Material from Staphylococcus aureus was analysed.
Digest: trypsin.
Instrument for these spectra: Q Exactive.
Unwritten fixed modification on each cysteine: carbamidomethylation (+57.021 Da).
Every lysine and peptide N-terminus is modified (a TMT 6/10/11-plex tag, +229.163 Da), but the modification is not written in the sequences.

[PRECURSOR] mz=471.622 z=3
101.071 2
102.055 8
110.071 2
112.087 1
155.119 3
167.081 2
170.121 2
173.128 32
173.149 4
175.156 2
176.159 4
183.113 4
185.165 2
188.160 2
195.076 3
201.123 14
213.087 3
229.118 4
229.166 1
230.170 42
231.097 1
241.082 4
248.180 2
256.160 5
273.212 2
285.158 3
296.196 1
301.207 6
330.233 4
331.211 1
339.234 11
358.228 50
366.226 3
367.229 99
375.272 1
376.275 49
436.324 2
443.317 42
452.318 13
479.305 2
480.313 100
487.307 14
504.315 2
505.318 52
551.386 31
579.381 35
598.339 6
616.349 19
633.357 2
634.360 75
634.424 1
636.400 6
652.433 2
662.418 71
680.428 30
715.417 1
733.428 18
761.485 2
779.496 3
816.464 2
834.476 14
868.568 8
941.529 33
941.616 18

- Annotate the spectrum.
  [(102.055, "E immonium"), (110.071, "H immonium"), (173.128, "int. VT-CO"), (183.113, "int. VT-H2O"), (201.123, "int. VT"), (229.118, "int. VE"), (230.170, "intact tag"), (339.234, "a1"), (367.229, "b1"), (376.275, "y1"), (452.318, "a2"), (480.313, "b2"), (487.307, "y2-H2O"), (505.318, "y2"), (551.386, "a3"), (579.381, "b3"), (616.349, "y3-H2O"), (634.360, "y3"), (652.433, "a4"), (662.418, "b4-H2O"), (680.428, "b4"), (715.417, "y4-H2O"), (733.428, "y4"), (761.485, "b5-H2O"), (779.496, "b5"), (816.464, "y5-H2O"), (834.476, "y5")]

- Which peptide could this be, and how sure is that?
  HLVTVEEK
Assignment confidence: near certain, 99%

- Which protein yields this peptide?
  Large ribosomal subunit protein uL30 (rpmD, P0A0F9), residues 52 to 59.

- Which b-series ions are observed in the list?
  b1, b2, b3, b4 and b5.

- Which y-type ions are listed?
  y1, y2, y3, y4 and y5.

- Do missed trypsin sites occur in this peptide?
  None present.